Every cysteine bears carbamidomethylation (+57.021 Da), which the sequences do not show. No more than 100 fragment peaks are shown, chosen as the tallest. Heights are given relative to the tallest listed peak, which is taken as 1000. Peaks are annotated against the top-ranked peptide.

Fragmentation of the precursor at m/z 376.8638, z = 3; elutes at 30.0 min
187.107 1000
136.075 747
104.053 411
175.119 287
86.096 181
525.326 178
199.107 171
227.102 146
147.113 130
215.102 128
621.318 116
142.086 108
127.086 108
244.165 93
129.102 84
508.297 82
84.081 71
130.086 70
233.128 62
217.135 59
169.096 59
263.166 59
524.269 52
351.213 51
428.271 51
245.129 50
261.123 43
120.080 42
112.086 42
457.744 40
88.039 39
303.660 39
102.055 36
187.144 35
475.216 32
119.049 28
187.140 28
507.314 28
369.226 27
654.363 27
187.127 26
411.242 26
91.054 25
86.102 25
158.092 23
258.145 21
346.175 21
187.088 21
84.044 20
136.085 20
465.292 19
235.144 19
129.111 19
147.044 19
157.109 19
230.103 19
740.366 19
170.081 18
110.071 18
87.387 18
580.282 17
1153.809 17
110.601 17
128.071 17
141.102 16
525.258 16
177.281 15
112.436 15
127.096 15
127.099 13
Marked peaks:
y1: 175.119
y3: 428.271
y4: 525.326
y4++: 263.166
y5: 654.363
y7++: 457.744
b2: 215.102
b4: 475.216
y1-H2O: 157.109
y1-NH3: 158.092
y3-NH3: 411.242
y4-H2O: 507.314
y4-NH3: 508.297
a1: 88.039
a2: 187.107
internal PE-CO: 199.107
internal PE: 227.102
internal YP-CO: 233.128
internal YP: 261.123
internal PPR: 351.213
imm E-H2O: 84.044
imm E: 102.055
imm R-NH3: 112.086
imm Y: 136.075
Putative peptide: DVYPEPPRR, 0.99
Bond coverage: 5 of 8; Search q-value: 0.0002; Protein match: NADH dehydrogenase [ubiquinone] 1 beta subcomplex subunit 10 (NDUFB10, O96000); Position in protein: 8-16; Stretches of unproven order: D1-V2, Y3-P4, P7-R8

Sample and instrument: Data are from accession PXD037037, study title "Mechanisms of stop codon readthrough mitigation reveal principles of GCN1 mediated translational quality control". Organisms in this study: Caenorhabditis elegans and Homo sapiens. The peptides come from proteins digested with trypsin. Instrument: Q Exactive HF; fragmentation: HCD.